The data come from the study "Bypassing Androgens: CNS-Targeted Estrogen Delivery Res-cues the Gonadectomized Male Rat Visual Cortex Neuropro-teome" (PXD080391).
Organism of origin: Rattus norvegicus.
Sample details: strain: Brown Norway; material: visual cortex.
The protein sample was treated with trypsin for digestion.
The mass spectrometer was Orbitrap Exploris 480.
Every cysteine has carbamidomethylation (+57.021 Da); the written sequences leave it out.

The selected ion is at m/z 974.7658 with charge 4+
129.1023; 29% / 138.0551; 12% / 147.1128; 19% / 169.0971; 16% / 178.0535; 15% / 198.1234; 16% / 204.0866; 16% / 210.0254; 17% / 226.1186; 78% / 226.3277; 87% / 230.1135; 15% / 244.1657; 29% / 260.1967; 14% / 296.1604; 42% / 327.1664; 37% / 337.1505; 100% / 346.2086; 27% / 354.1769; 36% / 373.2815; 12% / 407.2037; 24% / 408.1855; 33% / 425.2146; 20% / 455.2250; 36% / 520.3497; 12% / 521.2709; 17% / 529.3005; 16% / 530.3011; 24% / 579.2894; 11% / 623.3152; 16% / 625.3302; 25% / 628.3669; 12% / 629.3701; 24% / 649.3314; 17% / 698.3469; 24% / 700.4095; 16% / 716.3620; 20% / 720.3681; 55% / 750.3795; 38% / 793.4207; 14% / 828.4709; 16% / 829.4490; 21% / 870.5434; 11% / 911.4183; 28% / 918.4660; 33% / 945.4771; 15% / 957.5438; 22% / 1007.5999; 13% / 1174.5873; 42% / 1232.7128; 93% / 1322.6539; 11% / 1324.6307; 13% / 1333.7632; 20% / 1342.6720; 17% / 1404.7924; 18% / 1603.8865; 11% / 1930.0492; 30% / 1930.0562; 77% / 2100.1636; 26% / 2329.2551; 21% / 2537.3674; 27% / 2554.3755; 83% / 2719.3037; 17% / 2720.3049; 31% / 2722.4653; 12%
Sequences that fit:
1. QPQAPPTPQQTPAPQTQGLPTQAQATPQHQQQLLLK (0.99)
Molecular formula: C170H275N51O54
Theoretical neutral mass: 3895.0340 Da
Precursor mass error: +0.0 ppm
Matched intensity: 62%
Observed mass: 3895.034 Da
Residues the ladder does not order: Q1-P2, P5-T7, P8-Q9, Q10-T11, P12-A13, P14-Q15, T16-Q17, G18-L19, P20-Q22, A23-Q24, P27-Q28, Q30-L33
Assignments: 147.1128 y1+, 260.1967 y2+, 373.2815 y3+, 870.5434 y7+, 1007.5999 y8+, 1232.7128 y10+, 1333.7632 y11+, 1404.7924 y12+, 1603.8865 y14+, 1930.0492 y17+, 2100.1636 y19+, 2329.2551 y21+, 2554.3755 y23+, 2722.4653 y25+, 226.1186 b2+, 354.1769 b3+, 425.2146 b4+, 720.3681 b7+, 945.4771 b9+, 1174.5873 b11+, 1342.6720 b13+, 129.1023 y1-H2O+, 2537.3674 y23-NH3+, 337.1505 b3-NH3+, 407.2037 b4-H2O+, 408.1855 b4-NH3+, 198.1234 a2+, 169.0971 int. AP, 230.1135 int. QT, 296.1604 int. PPT, 327.1664 int. TPQ, 455.2250 int. TPQQ, 521.2709 int. PPTPQ, 623.3152 int. PQQTPA, 625.3302 int. PQTQGL, 649.3314 int. PPTPQQ